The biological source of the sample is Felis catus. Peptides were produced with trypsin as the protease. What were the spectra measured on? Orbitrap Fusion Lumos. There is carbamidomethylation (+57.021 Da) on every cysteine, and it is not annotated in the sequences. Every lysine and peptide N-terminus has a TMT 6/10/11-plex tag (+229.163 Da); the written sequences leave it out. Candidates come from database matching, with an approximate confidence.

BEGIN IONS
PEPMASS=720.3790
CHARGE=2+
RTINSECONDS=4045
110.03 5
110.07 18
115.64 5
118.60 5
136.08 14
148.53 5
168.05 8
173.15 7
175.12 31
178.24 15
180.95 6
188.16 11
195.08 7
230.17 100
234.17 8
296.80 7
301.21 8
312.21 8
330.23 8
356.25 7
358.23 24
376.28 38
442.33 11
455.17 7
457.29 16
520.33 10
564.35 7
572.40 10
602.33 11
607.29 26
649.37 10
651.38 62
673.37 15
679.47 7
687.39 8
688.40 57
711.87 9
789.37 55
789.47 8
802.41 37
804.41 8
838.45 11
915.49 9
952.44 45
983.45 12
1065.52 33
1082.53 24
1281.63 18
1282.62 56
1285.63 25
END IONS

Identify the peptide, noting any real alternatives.
QVCGDYLLSR
Probability correct: 0.99

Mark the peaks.
immonium Y = 136.08 | y1 = 175.12 | tag ion = 230.17 | a1 = 330.23 | b1 = 358.23 | b2 = 457.29 | y5 = 651.38 | b5 = 789.37 | b6 = 952.44 | y8 = 983.45 | b7 = 1065.52 | y9 = 1082.53
Probable co-eluting peptide: AVSDAELQEM[Oxidation]STEGSK/3 at m/z 719.36, with y1 = 376.28 | y3 = 520.33 | b4 = 602.33 | y4 = 649.37 | b5 = 673.37 | b6 = 802.41 | b7 = 915.49